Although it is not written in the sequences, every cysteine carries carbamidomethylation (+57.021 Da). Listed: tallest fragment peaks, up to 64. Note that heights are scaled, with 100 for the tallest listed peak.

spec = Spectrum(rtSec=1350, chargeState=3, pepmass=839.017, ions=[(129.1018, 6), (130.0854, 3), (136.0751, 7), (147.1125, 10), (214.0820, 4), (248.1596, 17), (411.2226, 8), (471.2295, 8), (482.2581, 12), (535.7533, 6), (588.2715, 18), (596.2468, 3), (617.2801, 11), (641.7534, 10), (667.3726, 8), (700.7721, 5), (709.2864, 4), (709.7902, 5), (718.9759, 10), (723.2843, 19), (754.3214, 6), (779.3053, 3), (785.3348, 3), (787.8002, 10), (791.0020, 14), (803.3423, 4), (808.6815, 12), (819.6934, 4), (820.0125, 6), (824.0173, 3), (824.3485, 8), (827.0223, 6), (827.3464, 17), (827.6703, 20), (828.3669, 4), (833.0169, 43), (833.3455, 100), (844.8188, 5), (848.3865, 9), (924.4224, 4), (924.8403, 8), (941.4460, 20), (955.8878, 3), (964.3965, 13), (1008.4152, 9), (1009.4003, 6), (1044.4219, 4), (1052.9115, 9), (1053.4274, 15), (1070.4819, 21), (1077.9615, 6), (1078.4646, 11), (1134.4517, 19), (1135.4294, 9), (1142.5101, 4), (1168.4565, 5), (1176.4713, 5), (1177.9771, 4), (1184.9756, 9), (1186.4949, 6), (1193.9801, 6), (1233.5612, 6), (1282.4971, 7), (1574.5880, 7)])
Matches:
  GSSEARPYCCNYENCGKAYTK 99%
Molecular formula: C103H155N31O37S3 | Calculated mass: 2514.0362 Da | Explained intensity: 76%
Assignments: y1 (147.11); y2 (248.16); y3 (411.22); y4 (482.26); y6 (667.37); y8 (941.45); y8 2+ (471.23); y9 (1070.48); y9 2+ (535.75); y10 (1233.56); y10 2+ (617.28); y12 2+ (754.32); y15 2+ (964.40); y17 2+ (1077.96); y19 3+ (791.00); y20 3+ (820.01); b6 (588.27); b8 (848.39); b9 (1008.42); b10 (1168.46); b11 (1282.50); b11 2+ (641.75); b12 2+ (723.28); b13 (1574.59); b13 2+ (787.80); b14 2+ (844.82); b15 2+ (924.84); b18 2+ (1052.91); b19 2+ (1134.45); b20 2+ (1184.98); y1-H2O (129.10); y1-NH3 (130.09); y8-NH3 (924.42); y15-NH3 2+ (955.89); b3-H2O (214.08); b13-NH3 2+ (779.31); b18-NH3 2+ (1044.42); b20-NH3 2+ (1176.47); precursor-H2O 3+ (833.02); precursor-NH3 3+ (833.35); immonium Y (136.08); y17 2+ M+1 (1078.46)

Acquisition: Experimental condition: run type: standard. Fragmentation method: HCD. Material: synthetic peptides.